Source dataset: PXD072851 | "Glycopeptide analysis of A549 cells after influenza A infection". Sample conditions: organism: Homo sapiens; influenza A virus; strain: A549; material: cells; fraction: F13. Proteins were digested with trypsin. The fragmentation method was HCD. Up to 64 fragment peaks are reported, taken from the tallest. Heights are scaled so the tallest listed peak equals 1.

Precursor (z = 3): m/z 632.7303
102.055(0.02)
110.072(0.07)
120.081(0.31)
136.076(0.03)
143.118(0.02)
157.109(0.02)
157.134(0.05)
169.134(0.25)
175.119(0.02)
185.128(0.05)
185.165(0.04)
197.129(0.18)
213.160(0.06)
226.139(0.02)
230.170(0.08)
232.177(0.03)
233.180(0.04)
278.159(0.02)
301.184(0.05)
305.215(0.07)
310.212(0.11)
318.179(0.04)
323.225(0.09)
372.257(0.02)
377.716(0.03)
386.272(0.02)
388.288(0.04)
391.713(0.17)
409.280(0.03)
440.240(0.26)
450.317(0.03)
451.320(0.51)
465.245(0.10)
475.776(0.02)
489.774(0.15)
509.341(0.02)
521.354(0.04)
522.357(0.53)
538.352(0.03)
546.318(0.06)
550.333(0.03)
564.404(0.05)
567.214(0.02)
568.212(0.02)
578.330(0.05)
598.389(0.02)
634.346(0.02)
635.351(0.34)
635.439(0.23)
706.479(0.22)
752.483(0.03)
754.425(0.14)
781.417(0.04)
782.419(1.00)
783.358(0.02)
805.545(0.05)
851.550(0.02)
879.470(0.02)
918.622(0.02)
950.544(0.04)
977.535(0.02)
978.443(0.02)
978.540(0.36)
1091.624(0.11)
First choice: (tmtpro)-C(cam)IGFPVLVALAK(tmtpro) (prob. 99%)
Mods: a TMTpro tag on the N-terminus, carbamidomethylation on C1 and a TMTpro tag on K12
Formula: C77[13C]14H152N16[15N]4O20S
Mass error: +6.7 ppm
Matched intensity: 75%
Backbone bonds with an ion: 11 of 11
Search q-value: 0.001
From protein: Signal peptide peptidase (HM13, Q8TCT9)
Precursor neutral mass: 1895.169 Da
Order taken from the database: none
Peaks accounted for:
451.32  y1
522.36  y2
635.44  y3
706.48  y4
805.55  y5
918.62  y6
465.25  b1
578.33  b2
635.35  b3
782.42  b4
879.47  b5
978.54  b6
1091.62  b7
550.33  a2
754.43  a4
950.54  a6
157.13  internal AL-28
169.13  internal PV-28
185.13  internal AL
185.17  internal VL-28
197.13  internal PV
213.16  internal VL
310.21  internal PVL
318.18  internal IGF
409.28  internal PVLV
120.08  imm(F)
305.22  cleaved tag